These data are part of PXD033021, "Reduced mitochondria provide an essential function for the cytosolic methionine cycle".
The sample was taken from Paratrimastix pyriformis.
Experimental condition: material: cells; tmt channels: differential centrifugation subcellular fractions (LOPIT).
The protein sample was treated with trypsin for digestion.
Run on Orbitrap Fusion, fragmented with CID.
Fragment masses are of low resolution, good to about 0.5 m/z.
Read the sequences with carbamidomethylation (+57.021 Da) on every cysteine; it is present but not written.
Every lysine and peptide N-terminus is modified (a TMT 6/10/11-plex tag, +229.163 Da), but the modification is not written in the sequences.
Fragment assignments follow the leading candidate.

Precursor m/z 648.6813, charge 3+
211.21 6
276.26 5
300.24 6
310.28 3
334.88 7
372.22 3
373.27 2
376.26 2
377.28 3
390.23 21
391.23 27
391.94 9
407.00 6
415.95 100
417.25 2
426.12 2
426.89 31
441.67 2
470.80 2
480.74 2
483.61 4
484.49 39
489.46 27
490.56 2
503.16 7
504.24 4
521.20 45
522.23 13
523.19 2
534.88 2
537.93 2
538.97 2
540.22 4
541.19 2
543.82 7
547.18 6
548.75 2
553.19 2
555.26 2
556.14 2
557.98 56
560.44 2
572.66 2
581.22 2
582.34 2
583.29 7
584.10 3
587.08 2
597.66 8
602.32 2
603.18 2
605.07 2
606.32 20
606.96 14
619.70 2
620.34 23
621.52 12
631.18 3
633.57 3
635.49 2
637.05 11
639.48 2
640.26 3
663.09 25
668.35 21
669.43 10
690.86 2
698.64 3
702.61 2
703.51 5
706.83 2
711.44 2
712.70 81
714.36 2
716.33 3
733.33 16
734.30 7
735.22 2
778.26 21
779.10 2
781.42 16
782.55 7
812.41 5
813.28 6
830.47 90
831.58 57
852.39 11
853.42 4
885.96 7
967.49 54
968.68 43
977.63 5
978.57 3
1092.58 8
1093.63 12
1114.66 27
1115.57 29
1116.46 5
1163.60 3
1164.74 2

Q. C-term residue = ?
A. It is arginine (R).

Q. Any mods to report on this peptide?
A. No.

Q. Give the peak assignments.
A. 276.26 -> y2, 390.23 -> y3, 521.20 -> y4, 620.34 -> y5, 733.33 -> y6, 830.47 -> y7, 415.95 -> y7 2+, 977.63 -> y8, 489.46 -> y8 2+, 1092.58 -> y9, 1163.60 -> y10, 377.28 -> b1, 540.22 -> b2, 668.35 -> b3, 781.42 -> b4, 391.23 -> b4 2+, 852.39 -> b5, 426.89 -> b5 2+, 967.49 -> b6, 484.49 -> b6 2+, 1114.66 -> b7, 557.98 -> b7 2+, 606.32 -> b8 2+, 663.09 -> b9 2+, 712.70 -> b10 2+, 778.26 -> b11 2+, 372.22 -> y3-H2O, 602.32 -> y5-H2O, 716.33 -> y6-NH3, 812.41 -> y7-H2O, 640.26 -> a3, 522.23 -> y4 M+1, 541.19 -> b2 M+1, 621.52 -> y5 M+1, 669.43 -> b3 M+1, 734.30 -> y6 M+1, 782.55 -> b4 M+1, 831.58 -> y7 M+1, 853.42 -> b5 M+1, 968.68 -> b6 M+1, 978.57 -> y8 M+1, 1164.74 -> y10 M+1

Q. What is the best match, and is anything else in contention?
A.
  FYQLADFPLVMNTR (prob. 99%)

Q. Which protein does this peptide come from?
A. Ubiquitin hydrolase (PAPYR_2143, A0ABQ8UTZ8), residues 880 to 893.